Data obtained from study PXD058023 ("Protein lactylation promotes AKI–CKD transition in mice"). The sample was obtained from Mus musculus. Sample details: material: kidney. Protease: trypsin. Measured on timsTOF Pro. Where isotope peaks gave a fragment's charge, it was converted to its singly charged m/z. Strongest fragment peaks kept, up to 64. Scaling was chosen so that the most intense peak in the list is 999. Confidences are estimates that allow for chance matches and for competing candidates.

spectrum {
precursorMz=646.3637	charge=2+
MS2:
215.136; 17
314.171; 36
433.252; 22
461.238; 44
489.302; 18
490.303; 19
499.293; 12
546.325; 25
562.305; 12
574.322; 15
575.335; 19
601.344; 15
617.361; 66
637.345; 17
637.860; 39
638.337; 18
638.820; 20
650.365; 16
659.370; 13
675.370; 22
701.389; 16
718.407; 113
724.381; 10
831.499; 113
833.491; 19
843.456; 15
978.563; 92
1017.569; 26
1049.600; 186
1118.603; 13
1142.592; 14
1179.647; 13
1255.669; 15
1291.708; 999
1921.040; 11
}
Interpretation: LEAFLTQK(+86.04)QK
Assignment confidence: strong
Modifications: hydroxyisobutyrylation on K8
Chemical formula: C59H98N14O18
Error: -4.3 ppm
Matched intensity: 37%
Bond coverage: 7 of 9
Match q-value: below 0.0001
Protein match: Dual specificity mitogen-activated protein kinase kinase 1 (Map2k1, P31938)
Position in protein: 50-59
Taxon: Mus musculus
Observed mass: 1290.713 Da
Annotated peaks: 215.136 -> a2, 314.171 -> b3, 461.238 -> b4, 489.302 -> y3, 546.325 -> a5, 574.322 -> b5, 617.361 -> y4, 675.370 -> b6, 701.389 -> y5-NH3, 718.407 -> y5, 831.499 -> y6, 978.563 -> y7, 1017.569 -> b8, 1049.600 -> y8